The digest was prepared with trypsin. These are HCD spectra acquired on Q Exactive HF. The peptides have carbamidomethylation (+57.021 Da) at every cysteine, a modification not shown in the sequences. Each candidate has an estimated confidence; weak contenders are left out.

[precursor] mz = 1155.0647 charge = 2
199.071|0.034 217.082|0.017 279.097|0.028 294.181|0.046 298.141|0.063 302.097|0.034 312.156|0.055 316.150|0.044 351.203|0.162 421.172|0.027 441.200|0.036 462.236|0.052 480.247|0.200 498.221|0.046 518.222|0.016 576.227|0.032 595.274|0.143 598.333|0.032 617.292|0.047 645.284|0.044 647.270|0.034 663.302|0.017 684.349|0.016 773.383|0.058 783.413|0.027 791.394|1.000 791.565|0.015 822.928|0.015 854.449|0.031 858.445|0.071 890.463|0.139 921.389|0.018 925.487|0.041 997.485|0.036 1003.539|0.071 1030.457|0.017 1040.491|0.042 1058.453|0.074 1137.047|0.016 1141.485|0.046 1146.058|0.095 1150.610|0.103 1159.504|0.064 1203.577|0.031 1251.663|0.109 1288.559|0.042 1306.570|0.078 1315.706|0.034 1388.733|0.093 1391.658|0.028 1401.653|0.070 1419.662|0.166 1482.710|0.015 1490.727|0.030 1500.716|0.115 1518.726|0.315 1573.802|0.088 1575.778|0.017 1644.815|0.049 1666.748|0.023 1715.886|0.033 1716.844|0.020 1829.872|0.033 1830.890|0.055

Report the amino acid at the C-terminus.
Lysine [K].

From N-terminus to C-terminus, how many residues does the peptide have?
Peptide length = 21 residues.

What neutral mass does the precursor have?
Result 2308.115 Da; calc: (m/z − 1.00728) × 2.

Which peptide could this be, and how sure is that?
ESVYDAAGQHTFLVPVDEGFK - 0.99

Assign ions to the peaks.
199.071 is b2-H2O; 217.082 is b2; 279.097 is int. YD; 294.181 is y2; 298.141 is b3-H2O; 302.097 is int. DEG; 312.156 is int. PVD; 316.150 is b3; 351.203 is y3; 421.172 is int. YDAA; 441.200 is int. PVDE; 462.236 is y4-H2O; 480.247 is y4; 498.221 is int. PVDEG; 576.227 is b5-H2O; 595.274 is y5; 645.284 is b12-NH3^2; 647.270 is b6-H2O; 773.383 is y7-H2O; 791.394 is y7; 822.928 is y15^2; 858.445 is y16^2; 890.463 is y8; 921.389 is b9; 997.485 is y18^2; 1003.539 is y9; 1030.457 is a10; 1058.453 is b10; 1141.485 is b11-H2O; 1146.058 is precursor-H2O^2; 1150.610 is y10; 1159.504 is b11; 1251.663 is y11; 1288.559 is b12-H2O; 1306.570 is b12; 1388.733 is y12; 1391.658 is a13; 1401.653 is b13-H2O; 1419.662 is b13; 1490.727 is a14; 1500.716 is b14-H2O; 1518.726 is b14; 1573.802 is y14; 1715.886 is y16; 1829.872 is b17; 1830.890 is y17

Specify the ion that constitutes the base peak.
The peak at m/z 791.394 is y7: the last 7 residues (PVDEGFK), charge 1+.

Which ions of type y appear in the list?
y2, y3, y4, y5, y7, y8, y9, y10, y11, y12, y14, y15, y16, y17 and y18.

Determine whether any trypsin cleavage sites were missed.
Missed cleavages: none.